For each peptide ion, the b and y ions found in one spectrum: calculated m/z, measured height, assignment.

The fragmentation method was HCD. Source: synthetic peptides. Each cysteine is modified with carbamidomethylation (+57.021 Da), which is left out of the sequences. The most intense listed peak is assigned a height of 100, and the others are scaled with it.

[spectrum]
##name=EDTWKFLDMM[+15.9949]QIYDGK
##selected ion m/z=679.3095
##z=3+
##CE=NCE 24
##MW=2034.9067
m/z (Th) | int % | ion
--- | --- | ---
147.11 | 68 | y_1
204.13 | 56 | y_2
245.08 | 19 | b_2
319.16 | 34 | y_3
362.19 | 11 | y_6 2+
435.70 | 36 | y_7 2+
482.22 | 100 | y_4
501.23 | 44 | y_8 2+
595.31 | 71 | y_5
688.81 | 16 | y_11 2+
723.37 | 93 | y_6
752.86 | 34 | y_12 2+
845.90 | 32 | y_13 2+
870.40 | 44 | y_7
896.43 | 51 | y_14 2+
920.45 | 15 | b_7
1001.44 | 13 | y_8
1035.48 | 14 | b_8
1116.47 | 19 | y_9

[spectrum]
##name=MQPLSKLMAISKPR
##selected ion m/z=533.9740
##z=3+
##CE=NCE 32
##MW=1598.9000
m/z (Th) | int % | ion
--- | --- | ---
175.12 | 8 | y_1
260.11 | 24 | b_2
272.17 | 6 | y_2
300.70 | 1 | y_5 2+
400.27 | 2 | y_3
458.28 | 2 | y_8 2+
487.30 | 16 | y_4
522.32 | 6 | y_9 2+
565.84 | 18 | y_10 2+
600.38 | 9 | y_5
622.38 | 9 | y_11 2+
670.91 | 100 | y_12 2+
671.42 | 75 | y_6
685.37 | 2 | b_6
802.46 | 20 | y_7
915.54 | 15 | y_8
1043.64 | 4 | y_9
1130.67 | 9 | y_10

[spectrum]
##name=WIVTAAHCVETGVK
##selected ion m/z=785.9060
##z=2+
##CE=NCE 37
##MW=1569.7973
m/z (Th) | int % | ion
--- | --- | ---
147.11 | 53 | y_1
246.18 | 10 | y_2
300.17 | 100 | b_2
303.20 | 23 | y_3
399.24 | 11 | b_3
404.25 | 40 | y_4
465.23 | 21 | y_8 2+
500.75 | 10 | y_9 2+
533.29 | 20 | y_5
536.27 | 9 | y_10 2+
586.79 | 22 | y_11 2+
632.36 | 27 | y_6
636.32 | 14 | y_12 2+
692.87 | 8 | y_13 2+
779.42 | 6 | b_7
792.39 | 63 | y_7
929.45 | 55 | y_8
939.45 | 6 | b_8
1000.49 | 34 | y_9
1038.52 | 4 | b_9
1071.53 | 27 | y_10
1167.56 | 5 | b_10
1172.57 | 45 | y_11
1271.64 | 41 | y_12
1384.73 | 5 | y_13

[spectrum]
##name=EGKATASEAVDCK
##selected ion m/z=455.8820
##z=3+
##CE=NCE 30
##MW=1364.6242
m/z (Th) | int % | ion
--- | --- | ---
147.11 | 17 | y_1
261.12 | 8 | y_4 2+
296.64 | 4 | y_5 2+
307.14 | 99 | y_2
386.20 | 6 | b_4
422.17 | 88 | y_3
487.25 | 6 | b_5
521.24 | 77 | y_4
558.29 | 11 | b_6
592.28 | 100 | y_5
645.32 | 9 | b_7
721.32 | 19 | y_6
774.36 | 14 | b_8
808.35 | 5 | y_7
845.40 | 4 | b_9

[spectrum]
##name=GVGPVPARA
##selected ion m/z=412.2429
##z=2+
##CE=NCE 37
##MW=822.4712
m/z (Th) | int % | ion
--- | --- | ---
157.10 | 9 | b_2
207.63 | 4 | y_4 2+
214.12 | 2 | b_3
246.16 | 2 | y_2
257.16 | 1 | y_5 2+
305.69 | 1 | y_6 2+
311.17 | 1 | b_4
317.19 | 2 | y_3
334.20 | 1 | y_7 2+
367.72 | 5 | b_8 2+
410.24 | 1 | b_5
414.25 | 100 | y_4
513.31 | 12 | y_5
578.33 | 1 | b_7
610.37 | 8 | y_6
667.39 | 20 | y_7

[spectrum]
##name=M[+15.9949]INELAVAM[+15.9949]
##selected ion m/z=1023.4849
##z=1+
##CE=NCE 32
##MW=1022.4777
m/z (Th) | int % | ion
--- | --- | ---
166.05 | 46 | y_1
237.09 | 20 | y_2
261.13 | 41 | b_2
336.16 | 12 | y_3
375.17 | 34 | b_3
504.21 | 84 | b_4
617.30 | 28 | b_5
688.33 | 28 | b_6
858.44 | 100 | b_8
876.45 | 10 | y_8

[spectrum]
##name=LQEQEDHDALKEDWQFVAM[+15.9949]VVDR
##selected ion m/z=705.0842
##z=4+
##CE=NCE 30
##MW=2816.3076
m/z (Th) | int % | ion
--- | --- | ---
175.12 | 17 | y_1
195.11 | 2 | y_3 2+
242.15 | 41 | b_2
244.65 | 1 | y_4 2+
290.15 | 8 | y_2
318.16 | 4 | y_5 2+
353.68 | 11 | y_6 2+
371.19 | 7 | b_3
389.21 | 27 | y_3
403.22 | 6 | y_7 2+
476.75 | 2 | y_8 2+
488.28 | 34 | y_4
499.25 | 3 | b_4
533.73 | 3 | b_9 2+
540.78 | 2 | y_9 2+
579.93 | 4 | b_14 3+
622.61 | 14 | b_15 3+
628.29 | 2 | b_5
635.32 | 37 | y_5
671.64 | 7 | b_16 3+
706.36 | 100 | y_6
718.84 | 2 | b_12 2+
776.35 | 5 | b_13 2+
805.42 | 34 | y_7
816.38 | 2 | y_20 3+
859.40 | 22 | y_21 3+
869.39 | 12 | b_14 2+
902.08 | 5 | y_22 3+
911.96 | 4 | y_15 2+
933.42 | 25 | b_15 2+
952.49 | 30 | y_8
969.47 | 4 | y_16 2+
995.41 | 3 | b_8
1006.95 | 16 | b_16 2+
1056.49 | 3 | b_17 2+
1066.44 | 4 | b_9
1080.55 | 4 | y_9
1092.01 | 3 | b_18 2+
1179.53 | 13 | b_10

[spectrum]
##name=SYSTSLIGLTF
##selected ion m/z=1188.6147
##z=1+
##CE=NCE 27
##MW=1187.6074
m/z (Th) | int % | ion
--- | --- | ---
251.10 | 14 | b_2
267.13 | 30 | y_2
338.13 | 11 | b_3
380.22 | 4 | y_3
437.24 | 6 | y_4
439.18 | 13 | b_4
526.21 | 24 | b_5
550.32 | 46 | y_5
639.30 | 100 | b_6
663.41 | 17 | y_6
750.44 | 5 | y_7
752.38 | 58 | b_7
809.40 | 72 | b_8
851.49 | 4 | y_8
922.49 | 41 | b_9
1023.54 | 26 | b_10

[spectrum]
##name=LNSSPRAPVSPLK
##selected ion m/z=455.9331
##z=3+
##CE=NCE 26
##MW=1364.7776
m/z (Th) | int % | ion
--- | --- | ---
147.11 | 7 | y_1
228.13 | 11 | b_2
260.20 | 1 | y_2
315.17 | 1 | b_3
320.71 | 1 | y_6 2+
357.25 | 8 | y_3
412.22 | 1 | b_8 2+
444.28 | 3 | y_4
482.80 | 21 | y_9 2+
526.32 | 11 | y_10 2+
543.35 | 1 | y_5
553.80 | 1 | b_11 2+
569.83 | 84 | y_11 2+
610.34 | 2 | b_12 2+
626.85 | 100 | y_12 2+
640.40 | 2 | y_6
711.44 | 1 | y_7
1009.54 | 1 | b_10
1106.60 | 3 | b_11